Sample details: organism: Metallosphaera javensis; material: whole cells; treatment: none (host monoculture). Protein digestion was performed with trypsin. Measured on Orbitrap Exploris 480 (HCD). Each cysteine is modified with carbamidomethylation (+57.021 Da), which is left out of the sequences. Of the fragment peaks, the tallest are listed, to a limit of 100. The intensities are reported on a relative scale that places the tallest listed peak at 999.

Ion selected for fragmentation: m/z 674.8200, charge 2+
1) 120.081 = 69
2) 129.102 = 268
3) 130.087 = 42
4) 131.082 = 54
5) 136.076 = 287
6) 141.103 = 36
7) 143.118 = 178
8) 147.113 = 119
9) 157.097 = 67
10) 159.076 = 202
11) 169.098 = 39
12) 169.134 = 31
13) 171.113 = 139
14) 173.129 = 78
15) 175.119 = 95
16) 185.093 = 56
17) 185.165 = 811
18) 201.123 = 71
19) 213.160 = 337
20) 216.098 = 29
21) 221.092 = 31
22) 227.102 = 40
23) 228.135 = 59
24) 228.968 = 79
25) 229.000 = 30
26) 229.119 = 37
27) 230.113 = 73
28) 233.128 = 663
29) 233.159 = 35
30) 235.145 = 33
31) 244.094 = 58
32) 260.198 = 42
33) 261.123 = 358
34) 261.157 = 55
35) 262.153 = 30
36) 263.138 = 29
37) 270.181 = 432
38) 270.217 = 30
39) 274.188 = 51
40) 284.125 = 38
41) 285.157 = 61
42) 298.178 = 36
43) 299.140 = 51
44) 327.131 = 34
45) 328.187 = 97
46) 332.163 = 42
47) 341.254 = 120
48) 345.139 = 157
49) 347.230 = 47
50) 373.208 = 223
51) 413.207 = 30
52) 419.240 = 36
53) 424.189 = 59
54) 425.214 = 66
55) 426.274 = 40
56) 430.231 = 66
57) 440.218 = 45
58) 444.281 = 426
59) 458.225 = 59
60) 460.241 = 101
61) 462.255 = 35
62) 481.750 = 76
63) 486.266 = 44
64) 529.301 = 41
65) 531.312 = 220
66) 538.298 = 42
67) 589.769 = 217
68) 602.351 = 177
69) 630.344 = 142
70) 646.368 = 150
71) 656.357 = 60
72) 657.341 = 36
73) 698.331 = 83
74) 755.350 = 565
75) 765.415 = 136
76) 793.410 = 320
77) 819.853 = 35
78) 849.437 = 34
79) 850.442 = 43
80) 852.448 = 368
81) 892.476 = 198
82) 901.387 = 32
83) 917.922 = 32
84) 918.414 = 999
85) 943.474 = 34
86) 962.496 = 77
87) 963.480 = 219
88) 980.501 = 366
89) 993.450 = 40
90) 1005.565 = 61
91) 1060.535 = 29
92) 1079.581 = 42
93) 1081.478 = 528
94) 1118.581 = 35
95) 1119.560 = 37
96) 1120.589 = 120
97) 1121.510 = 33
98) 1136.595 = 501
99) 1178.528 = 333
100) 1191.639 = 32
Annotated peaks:
175.119 y1 +R
262.153 y2 +S
425.214 y3 +Y
538.298 y4 +L
698.331 y5 +C
755.350 y6 +G
918.414 y7 +Y
1081.478 y8 +Y
1178.528 y9 +P
589.769 y9++
171.113 b2 +VA
901.387 y7-NH3
143.118 a2
332.163 APY internal
424.189 PYY internal
136.076 imm Y
Best match: VAPYYGCLYSR
Probability: 99%
Alternatives: none
Mods: only the fixed ones
Elemental formula: C62H89N15O17S
Precursor error: -2.0 ppm
Matched intensity: 27%
Bonds covered: 9 of 10
Residues whose order the peaks leave open: V1-A2